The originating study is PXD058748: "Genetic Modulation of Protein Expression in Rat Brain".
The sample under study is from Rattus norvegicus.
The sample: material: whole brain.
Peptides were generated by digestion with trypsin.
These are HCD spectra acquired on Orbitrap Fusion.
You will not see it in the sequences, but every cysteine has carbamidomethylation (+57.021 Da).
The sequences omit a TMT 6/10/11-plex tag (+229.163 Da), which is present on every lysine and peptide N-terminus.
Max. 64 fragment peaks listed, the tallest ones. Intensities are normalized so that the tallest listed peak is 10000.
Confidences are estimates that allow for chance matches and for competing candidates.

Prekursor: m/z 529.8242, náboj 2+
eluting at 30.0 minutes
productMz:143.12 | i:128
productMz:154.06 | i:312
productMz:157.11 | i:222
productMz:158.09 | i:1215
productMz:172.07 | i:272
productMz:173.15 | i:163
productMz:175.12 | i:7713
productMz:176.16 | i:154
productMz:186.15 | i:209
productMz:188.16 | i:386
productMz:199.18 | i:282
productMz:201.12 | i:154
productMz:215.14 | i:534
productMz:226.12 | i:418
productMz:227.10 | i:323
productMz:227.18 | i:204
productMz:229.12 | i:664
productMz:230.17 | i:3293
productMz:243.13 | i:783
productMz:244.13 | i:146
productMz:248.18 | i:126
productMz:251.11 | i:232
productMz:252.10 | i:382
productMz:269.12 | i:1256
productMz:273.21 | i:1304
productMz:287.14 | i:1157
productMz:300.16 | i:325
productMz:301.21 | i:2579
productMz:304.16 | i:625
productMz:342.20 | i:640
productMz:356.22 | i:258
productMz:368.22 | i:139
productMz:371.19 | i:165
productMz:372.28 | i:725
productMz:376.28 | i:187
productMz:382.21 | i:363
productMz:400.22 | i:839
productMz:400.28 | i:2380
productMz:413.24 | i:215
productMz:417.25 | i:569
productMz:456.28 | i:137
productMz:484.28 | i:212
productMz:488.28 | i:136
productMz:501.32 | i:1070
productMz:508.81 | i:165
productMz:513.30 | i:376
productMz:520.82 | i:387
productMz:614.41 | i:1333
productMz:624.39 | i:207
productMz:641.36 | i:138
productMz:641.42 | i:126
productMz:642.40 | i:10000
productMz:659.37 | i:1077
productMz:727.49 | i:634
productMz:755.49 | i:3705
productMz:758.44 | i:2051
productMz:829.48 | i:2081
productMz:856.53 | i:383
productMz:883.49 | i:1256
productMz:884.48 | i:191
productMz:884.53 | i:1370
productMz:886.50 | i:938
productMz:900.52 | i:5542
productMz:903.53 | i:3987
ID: AVELLER, 0.55; else AVEILER, 0.35; else none of these, 0.10
Measured neutral mass: 1057.634 Da
Annotated peaks under the best match:
157.11 → y1-H2O
158.09 → y1-NH3
175.12 → y1
199.18 → internal LL-CO
201.12 → internal VE-CO
215.14 → internal EL-CO
227.18 → internal LL
229.12 → internal VE
230.17 → whole tag
243.13 → internal EL
273.21 → a1
287.14 → y2-NH3
301.21 → b1
304.16 → y2
342.20 → internal VEL
356.22 → internal ELL
372.28 → a2
400.22 → y3-NH3
400.28 → b2
417.25 → y3
501.32 → a3
513.30 → y4-NH3
520.82 → p-H2O++
614.41 → a4
624.39 → b4-H2O
641.36 → y5-H2O
642.40 → b4
659.37 → y5
727.49 → a5
755.49 → b5
758.44 → y6
856.53 → a6
884.53 → b6